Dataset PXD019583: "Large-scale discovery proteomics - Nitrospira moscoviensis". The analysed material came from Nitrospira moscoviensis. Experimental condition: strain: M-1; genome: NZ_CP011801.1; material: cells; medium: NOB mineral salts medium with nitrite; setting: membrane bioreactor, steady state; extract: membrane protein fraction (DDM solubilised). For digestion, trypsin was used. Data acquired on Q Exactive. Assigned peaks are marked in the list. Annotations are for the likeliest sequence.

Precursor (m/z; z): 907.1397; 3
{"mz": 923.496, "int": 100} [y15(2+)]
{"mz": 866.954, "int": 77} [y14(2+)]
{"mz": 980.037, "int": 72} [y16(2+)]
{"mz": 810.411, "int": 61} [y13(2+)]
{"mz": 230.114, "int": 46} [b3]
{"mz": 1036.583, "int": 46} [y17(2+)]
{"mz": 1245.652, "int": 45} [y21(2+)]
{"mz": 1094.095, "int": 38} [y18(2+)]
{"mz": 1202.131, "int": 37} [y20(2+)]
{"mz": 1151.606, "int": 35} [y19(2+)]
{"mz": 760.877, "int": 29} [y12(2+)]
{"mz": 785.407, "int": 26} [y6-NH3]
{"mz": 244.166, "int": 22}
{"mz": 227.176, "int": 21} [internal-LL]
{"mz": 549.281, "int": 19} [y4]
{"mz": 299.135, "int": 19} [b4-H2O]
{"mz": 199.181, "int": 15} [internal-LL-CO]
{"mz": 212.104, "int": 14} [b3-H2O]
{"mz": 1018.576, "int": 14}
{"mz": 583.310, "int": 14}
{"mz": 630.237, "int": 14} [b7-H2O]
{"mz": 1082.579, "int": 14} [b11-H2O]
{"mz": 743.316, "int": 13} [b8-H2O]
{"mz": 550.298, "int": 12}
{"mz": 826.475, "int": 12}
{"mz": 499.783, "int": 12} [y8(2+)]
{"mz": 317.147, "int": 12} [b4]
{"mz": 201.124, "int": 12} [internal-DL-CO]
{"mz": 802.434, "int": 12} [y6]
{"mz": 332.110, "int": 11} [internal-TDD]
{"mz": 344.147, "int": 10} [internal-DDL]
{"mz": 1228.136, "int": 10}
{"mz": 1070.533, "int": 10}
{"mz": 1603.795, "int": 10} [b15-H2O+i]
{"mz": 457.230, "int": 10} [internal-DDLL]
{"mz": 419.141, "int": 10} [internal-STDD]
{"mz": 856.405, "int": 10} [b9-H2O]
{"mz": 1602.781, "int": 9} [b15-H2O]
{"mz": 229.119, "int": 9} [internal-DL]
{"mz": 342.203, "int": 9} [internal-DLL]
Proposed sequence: TGASTDDLLLIVC(cam)NFTPVPRPNYR - high, 99%
Modifications: carbamidomethylation on C13 | Calculated mass: 2718.3799 Da | Cleavages seen: 13 of 23 | Order taken from the database: T1-A3, C13-T16, P17-V18, P19-R20, P21-R24